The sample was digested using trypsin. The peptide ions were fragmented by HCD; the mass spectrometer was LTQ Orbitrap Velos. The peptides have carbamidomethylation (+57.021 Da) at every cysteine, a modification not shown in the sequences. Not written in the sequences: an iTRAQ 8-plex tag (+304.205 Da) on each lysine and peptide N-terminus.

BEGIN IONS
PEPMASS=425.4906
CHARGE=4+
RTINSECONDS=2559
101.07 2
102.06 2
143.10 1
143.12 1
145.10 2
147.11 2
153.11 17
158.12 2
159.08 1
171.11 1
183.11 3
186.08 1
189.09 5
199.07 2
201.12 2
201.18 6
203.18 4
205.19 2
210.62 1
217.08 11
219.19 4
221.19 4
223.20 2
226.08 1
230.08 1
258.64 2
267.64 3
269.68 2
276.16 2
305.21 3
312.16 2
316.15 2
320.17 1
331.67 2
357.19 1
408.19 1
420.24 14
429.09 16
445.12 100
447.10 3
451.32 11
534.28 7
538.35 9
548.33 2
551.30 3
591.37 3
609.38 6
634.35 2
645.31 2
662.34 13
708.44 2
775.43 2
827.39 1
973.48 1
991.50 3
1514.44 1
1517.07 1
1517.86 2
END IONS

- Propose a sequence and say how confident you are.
  DNQLSEVASK
Probability correct: 99%
Not ruled out: none in contention

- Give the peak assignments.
  immonium Q (101.07), immonium E (102.06), y2(2+) (269.68), cleaved tag (305.21), internal-SEV (316.15), b1 (420.24), y1 (451.32), b2 (534.28), y2 (538.35), y3-H2O (591.37), y3 (609.38), a3 (634.35), b3-NH3 (645.31), b3 (662.34), b4 (775.43), b6-H2O (973.48), b6 (991.50)